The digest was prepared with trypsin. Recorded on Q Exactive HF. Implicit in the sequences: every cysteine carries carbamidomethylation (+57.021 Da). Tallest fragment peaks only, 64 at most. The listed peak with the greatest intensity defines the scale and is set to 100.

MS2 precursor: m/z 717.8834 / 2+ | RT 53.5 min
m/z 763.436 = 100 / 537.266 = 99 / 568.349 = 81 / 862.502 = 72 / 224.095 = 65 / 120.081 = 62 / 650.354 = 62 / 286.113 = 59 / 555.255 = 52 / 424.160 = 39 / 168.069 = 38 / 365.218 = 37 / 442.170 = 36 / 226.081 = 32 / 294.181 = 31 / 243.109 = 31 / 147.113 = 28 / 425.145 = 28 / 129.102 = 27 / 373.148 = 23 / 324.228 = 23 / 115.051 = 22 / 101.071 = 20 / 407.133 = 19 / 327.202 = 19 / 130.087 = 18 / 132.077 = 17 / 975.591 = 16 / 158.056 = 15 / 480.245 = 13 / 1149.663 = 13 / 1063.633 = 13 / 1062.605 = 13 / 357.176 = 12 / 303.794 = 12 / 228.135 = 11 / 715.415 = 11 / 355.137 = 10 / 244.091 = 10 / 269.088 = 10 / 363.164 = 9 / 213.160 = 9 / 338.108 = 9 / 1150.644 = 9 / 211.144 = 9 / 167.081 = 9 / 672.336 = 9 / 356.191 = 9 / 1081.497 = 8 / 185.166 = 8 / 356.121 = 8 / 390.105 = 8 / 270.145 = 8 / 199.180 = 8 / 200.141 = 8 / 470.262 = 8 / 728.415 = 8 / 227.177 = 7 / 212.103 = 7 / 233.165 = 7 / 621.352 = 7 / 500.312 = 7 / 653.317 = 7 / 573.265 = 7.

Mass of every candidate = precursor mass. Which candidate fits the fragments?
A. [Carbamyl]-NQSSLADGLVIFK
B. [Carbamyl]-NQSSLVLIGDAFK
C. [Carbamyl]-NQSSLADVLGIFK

B. Series b and y, matched ions: 10 for A, 16 for B and 10 for C.

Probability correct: 90%
Ions assigned:
* 101.071 = immonium Q
* 120.081 = immonium F
* 129.102 = y1-H2O
* 130.087 = y1-NH3
* 147.113 = y1
* 158.056 = b1
* 185.166 = internal LV-CO
* 199.180 = internal LI-CO
* 213.160 = internal LV
* 227.177 = internal LI
* 244.091 = internal GDA
* 269.088 = b2-NH3
* 286.113 = b2
* 294.181 = y2
* 355.137 = b3-H2O
* 356.121 = b3-NH3
* 357.176 = internal IGDA
* 365.218 = y3
* 373.148 = b3
* 442.170 = b4-H2O
* 480.245 = y4
* 537.266 = y5
* 555.255 = b5-H2O
* 573.265 = b5
* 650.354 = y6
* 672.336 = b6
* 763.436 = y7
* 862.502 = y8
* 975.591 = y9
* 1062.605 = y10
* 1149.663 = y11